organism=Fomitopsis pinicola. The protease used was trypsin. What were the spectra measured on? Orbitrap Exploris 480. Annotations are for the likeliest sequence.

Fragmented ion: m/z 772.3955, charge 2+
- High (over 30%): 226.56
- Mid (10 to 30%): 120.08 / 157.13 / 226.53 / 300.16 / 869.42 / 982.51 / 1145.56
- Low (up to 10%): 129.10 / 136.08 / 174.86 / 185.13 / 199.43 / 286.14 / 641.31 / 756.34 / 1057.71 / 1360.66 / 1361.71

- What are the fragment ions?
  y5 (641.31), y6 (756.34), y7 (869.42), y8 (982.51), y9 (1145.56), b2 (185.13), b3 (300.16), a2 (157.13), Imm-Y (136.08)

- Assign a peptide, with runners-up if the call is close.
  AIDVYLLDYAMTR (prob. 99%)

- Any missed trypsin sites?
  Missed sites: 0.